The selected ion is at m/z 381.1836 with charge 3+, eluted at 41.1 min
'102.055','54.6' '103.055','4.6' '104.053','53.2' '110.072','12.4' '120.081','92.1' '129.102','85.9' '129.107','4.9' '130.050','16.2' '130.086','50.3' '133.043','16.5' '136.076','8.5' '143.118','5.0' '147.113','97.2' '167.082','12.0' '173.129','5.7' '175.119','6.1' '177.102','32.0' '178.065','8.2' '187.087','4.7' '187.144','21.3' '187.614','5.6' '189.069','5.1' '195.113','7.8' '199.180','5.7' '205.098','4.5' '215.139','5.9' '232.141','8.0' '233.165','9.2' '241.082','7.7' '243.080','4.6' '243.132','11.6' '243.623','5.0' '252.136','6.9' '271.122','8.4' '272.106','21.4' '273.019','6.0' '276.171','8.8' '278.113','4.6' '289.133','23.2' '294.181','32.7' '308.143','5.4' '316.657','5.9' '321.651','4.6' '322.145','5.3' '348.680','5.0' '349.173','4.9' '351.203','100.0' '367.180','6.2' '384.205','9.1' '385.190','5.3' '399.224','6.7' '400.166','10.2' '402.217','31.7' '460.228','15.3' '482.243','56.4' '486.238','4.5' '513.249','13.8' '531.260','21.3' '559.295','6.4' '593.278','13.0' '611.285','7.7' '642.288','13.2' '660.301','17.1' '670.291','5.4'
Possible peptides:
#1 C(cam)KLEEMGFK	99%
Modifications: carbamidomethylation on C1
Precursor error: -1.6 ppm
Measured neutral mass: 1140.529 Da
Fragment annotation: 351.20 [y(3)], 147.11 [y(1)], 120.08 [F immonium], 129.10 [y(1)-H2O], 482.24 [y(4)], 102.06 [E immonium], 104.05 [M immonium], 130.09 [y(1)-NH3], 294.18 [y(2)], 177.10 [internal GF-CO], 402.22 [b(3)], 289.13 [b(2)], 272.11 [b(2)-NH3], 531.26 [b(4)], 660.30 [b(5)], 133.04 [a(1)], 513.25 [b(4)-H2O], 642.29 [b(5)-H2O], 593.28 [y(5)-H2O], 243.13 [internal LE], 384.21 [b(3)-H2O], 276.17 [y(2)-H2O], 271.12 [b(2)-H2O], 611.29 [y(5)], 215.14 [internal LE-CO], 322.15 [b(5)-NH3 2+], 385.19 [b(3)-NH3], 189.07 [internal MG], 321.65 [b(5)-H2O 2+], 205.10 [internal GF]

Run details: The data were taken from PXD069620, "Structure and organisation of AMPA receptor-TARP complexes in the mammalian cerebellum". The sample derives from Sus scrofa domesticus. Conditions of this sample: material: cerebellar synaptosome AMPA receptor complexes; treatment: GluA4 nanobody (Nb74) pull-down. Enzyme: trypsin. Instrument = Q Exactive Plus; fragmentation = HCD.